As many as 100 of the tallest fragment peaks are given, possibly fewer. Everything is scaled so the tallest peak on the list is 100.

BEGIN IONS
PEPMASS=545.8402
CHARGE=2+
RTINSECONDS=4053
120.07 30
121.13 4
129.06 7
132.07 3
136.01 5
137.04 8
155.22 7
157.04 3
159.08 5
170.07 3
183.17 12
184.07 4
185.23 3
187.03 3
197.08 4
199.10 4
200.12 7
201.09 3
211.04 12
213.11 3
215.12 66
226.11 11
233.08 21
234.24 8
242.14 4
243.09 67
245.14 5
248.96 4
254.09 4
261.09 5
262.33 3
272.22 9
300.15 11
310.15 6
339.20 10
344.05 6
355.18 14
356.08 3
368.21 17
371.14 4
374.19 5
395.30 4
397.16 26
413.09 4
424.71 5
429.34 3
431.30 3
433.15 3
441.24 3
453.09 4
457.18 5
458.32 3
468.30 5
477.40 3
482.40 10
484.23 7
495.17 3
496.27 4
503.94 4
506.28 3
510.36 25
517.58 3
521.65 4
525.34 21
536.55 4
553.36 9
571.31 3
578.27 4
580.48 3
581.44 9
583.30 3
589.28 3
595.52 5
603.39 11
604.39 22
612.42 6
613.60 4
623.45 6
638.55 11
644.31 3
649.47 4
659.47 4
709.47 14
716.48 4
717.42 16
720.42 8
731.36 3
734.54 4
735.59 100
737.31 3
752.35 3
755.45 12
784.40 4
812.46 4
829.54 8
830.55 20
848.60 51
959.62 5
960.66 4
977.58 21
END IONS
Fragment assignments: 155.22 y1 +K[Label:13C(6)15N(2)] | 226.11 y2 +A | 339.20 y3 +L | 525.34 y4 +W | 638.55 y5 +L | 735.59 y6 +P | 368.21 y6++ | 848.60 y7 +L | 977.58 y8 +E | 243.09 b2 +LE | 752.35 b6 | 137.04 y1-H2O | 959.62 y8-H2O | 215.12 a2 | 159.08 immonium W
What it could be:
- LELPLWLAK[Label:13C(6)15N(2)] (prob. 0.99)
Modifications: a heavy SILAC label on K9
Theoretical neutral mass: 1089.6678 Da
Error: -1.8 ppm
Explained intensity: 41%
Bond coverage: 8 of 8
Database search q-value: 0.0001
Protein match: DNA replication complex GINS protein PSF3 (GINS3, Q9BRX5)
Protein positions: 66-74
Measured neutral mass: 1089.666 Da

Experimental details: In terms of species, the sample is from Homo sapiens. Sample details: strain: HEK293 Flp-In T-REx; material: whole cell lysate; medium: SILAC DMEM high glucose with 10% dialyzed FBS; time: 72 h after siRNA transfection; silac mix: TRABD siRNA versus non-targeting siRNA. Proteins were subjected to digestion with trypsin. Acquisition: HCD on Orbitrap Ascend. Fragment masses are of low resolution, good to about 0.5 m/z.